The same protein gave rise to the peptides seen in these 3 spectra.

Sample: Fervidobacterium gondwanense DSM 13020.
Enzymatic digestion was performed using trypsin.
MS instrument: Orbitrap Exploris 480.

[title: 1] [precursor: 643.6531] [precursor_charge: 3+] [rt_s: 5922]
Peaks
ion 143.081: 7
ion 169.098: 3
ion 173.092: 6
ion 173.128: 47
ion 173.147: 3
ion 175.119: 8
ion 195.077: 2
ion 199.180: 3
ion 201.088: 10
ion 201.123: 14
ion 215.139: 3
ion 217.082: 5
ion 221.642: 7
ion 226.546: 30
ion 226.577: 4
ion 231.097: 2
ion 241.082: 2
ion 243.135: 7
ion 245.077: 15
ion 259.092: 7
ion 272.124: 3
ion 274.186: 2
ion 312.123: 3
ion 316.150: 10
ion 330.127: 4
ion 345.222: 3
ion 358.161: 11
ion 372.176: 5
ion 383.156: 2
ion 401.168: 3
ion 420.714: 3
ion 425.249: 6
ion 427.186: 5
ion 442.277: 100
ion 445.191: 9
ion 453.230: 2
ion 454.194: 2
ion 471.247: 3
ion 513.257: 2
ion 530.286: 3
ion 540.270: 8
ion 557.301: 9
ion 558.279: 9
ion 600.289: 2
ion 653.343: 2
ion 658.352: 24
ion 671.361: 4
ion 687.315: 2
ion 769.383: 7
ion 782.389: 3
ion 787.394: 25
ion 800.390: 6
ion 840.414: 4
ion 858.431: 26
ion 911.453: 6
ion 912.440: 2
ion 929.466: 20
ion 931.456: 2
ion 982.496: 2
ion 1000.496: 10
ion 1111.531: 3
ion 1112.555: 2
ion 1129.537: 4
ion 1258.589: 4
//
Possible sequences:
* SLDELIEEAAAETDPAVR | 99%
Peak labels:
  175.119 y1
  274.186 y2
  345.222 y3
  442.277 y4
  221.642 y4^2
  557.301 y5
  658.352 y6
  787.394 y7
  858.431 y8
  929.466 y9
  1129.537 y11
  1258.589 y12
  201.123 b2
  316.150 b3
  445.191 b4
  558.279 b5
  671.361 b6
  425.249 y4-17
  769.383 y7-18
  840.414 y8-18
  420.714 y8-18^2
  912.440 y9-17
  982.496 y10-18
  1111.531 y11-18
  427.186 b4-18
  540.270 b5-18
  653.343 b6-18
  782.389 b7-18
  173.128 a2
  143.081 int AA
  169.098 int PA
  173.092 int EA-28
  201.088 int EA
  215.139 int EL-28
  217.082 int TD
  231.097 int ET
  241.082 int EE-18
  243.135 int EL
  245.077 int DE
  259.092 int EE
  272.124 int EAA
  330.127 int EEA
  358.161 int LDE
  372.176 int IEE
  401.168 int EEAA
  471.247 int LDEL

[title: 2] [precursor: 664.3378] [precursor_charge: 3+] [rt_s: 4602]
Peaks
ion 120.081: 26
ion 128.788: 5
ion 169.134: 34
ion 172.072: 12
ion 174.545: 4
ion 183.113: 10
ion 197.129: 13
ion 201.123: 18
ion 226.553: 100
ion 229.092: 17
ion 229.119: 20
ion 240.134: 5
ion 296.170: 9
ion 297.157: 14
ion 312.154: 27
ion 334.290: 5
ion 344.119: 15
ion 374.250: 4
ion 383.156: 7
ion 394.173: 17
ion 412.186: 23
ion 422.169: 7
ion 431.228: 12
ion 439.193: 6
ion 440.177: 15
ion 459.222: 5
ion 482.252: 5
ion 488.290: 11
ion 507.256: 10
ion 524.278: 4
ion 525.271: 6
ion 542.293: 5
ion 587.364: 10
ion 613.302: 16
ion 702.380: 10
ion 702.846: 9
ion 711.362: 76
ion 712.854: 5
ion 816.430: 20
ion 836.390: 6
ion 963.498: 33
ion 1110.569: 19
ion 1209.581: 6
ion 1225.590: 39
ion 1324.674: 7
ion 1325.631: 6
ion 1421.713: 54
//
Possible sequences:
* LDGNGIPVDFFNDVNARK | 99%
Peak labels:
  374.250 y3
  488.290 y4
  587.364 y5
  702.380 y6
  816.430 y7
  963.498 y8
  482.252 y8^2
  1110.569 y9
  1225.590 y10
  613.302 y10^2
  1324.674 y11
  1421.713 y12
  711.362 y12^2
  229.119 b2
  702.846 y12-17^2
  383.156 b4-17
  439.193 b5-18
  440.177 b5-17
  201.123 a2
  169.134 int PV-28
  172.072 int GN
  197.129 int PV
  229.092 int GNG
  312.154 int PVD
  344.119 int DGNG
  459.222 int PVDF
  120.081 immonium F

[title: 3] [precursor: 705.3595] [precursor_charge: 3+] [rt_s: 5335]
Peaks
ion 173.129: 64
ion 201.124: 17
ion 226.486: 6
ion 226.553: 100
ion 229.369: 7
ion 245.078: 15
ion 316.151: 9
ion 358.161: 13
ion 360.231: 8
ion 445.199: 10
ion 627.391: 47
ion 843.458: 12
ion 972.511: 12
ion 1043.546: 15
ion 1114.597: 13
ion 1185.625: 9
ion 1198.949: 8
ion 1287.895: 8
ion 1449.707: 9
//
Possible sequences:
* SLDELIEEAAAETDPAVRGK | 99%
Peak labels:
  360.231 y3
  627.391 y6
  843.458 y8
  972.511 y9
  1043.546 y10
  1114.597 y11
  1185.625 y12
  201.124 b2
  316.151 b3
  445.199 b4
  173.129 a2
  245.078 int DE
  358.161 int LDE

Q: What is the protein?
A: Peptide/nickel transport system substrate-binding protein (SAMN02745226_00706, A0A1M7SBG3).

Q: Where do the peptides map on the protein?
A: LDGNGIPVDFFNDVNARK (359-376), SLDELIEEAAAETDPAVR (545-562), SLDELIEEAAAETDPAVRGK (545-564).

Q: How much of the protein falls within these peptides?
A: Of 616 residues, they cover 38 (6%).